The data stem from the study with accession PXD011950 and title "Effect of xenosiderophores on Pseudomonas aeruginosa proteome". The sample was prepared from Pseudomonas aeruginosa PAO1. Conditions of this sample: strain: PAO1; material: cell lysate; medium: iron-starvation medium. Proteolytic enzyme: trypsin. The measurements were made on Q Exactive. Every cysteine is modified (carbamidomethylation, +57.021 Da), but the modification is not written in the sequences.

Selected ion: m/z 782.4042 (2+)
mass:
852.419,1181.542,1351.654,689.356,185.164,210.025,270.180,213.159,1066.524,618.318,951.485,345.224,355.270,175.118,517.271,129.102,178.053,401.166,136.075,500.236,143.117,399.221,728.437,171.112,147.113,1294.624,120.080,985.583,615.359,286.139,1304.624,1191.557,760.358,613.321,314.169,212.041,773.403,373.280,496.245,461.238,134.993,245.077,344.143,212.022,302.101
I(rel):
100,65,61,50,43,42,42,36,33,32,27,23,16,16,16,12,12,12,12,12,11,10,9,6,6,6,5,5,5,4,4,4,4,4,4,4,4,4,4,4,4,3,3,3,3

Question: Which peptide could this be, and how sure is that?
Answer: VLGLDDVYATGDVAR
Reliability: 0.99

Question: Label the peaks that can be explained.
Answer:
imm Y: 136.08
LG-CO internal: 143.12
LG internal: 171.11
y1: 175.12
a2: 185.16
b2: 213.16
b3: 270.18
GLD internal: 286.14
LDD internal: 344.14
y3: 345.22
LGLD internal: 399.22
GLDD internal: 401.17
y5: 517.27
b6: 613.32
y6: 618.32
y7: 689.36
precursor-H2O++: 773.40
y8: 852.42
y9: 951.49
y11: 1181.54
y12: 1294.62
y13: 1351.65

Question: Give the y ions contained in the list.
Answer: y1, y3, y5, y6, y7, y8, y9, y11, y12 and y13.

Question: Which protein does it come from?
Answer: FAD/NAD(P)-binding domain-containing protein (PA2691, Q9I0F1), residues 280 to 294.

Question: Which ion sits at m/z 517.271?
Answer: The ion at m/z 517.271 is y5, corresponding to the last 5 residues (GDVAR), charge 1+.